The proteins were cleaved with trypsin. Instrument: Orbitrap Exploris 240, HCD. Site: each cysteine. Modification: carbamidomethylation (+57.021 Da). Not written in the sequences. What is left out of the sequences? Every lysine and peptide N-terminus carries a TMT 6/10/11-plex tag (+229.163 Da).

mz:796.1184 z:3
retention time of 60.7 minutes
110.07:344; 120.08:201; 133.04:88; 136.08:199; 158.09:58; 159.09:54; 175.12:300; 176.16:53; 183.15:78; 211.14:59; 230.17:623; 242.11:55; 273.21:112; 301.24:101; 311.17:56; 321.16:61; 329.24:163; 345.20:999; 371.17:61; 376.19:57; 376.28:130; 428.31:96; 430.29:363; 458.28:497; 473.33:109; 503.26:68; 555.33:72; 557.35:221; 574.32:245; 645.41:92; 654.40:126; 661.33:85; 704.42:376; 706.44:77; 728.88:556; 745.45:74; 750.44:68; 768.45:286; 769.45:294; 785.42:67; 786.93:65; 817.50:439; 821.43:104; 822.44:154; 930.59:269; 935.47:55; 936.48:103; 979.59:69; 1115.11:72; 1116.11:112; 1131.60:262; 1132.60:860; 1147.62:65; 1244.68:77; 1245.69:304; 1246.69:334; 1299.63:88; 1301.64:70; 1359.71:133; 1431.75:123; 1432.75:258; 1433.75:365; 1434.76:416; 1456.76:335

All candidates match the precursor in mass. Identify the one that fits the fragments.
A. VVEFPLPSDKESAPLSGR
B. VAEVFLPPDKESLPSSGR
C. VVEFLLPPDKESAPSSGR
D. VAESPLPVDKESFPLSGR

VVEFLLPPDKESAPSSGR, labeled C. b and y ion matches: 5 for A, 3 for B, 15 for C and 2 for D.

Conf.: near certain
Ion assignments: 175.12 -> y1, 503.26 -> y5, 661.33 -> y7, 1147.62 -> y9, 574.32 -> y9++, 1359.71 -> y11, 1456.76 -> y12, 728.88 -> y12++, 785.42 -> y13++, 329.24 -> b1, 428.31 -> b2, 557.35 -> b3, 704.42 -> b4, 817.50 -> b5, 930.59 -> b6, 158.09 -> y1-NH3, 301.24 -> a1, 376.19 -> internal VEF, 120.08 -> immonium F, 230.17 -> cleaved tag
Looks chimeric with: DIPVNPLCIYR/2 at m/z 794.94, with 458.28 -> b2, 555.33 -> b3, 654.40 -> b4, 768.45 -> b5, 821.43 -> y6, 935.47 -> y7, 1131.60 -> y9, 1244.68 -> y10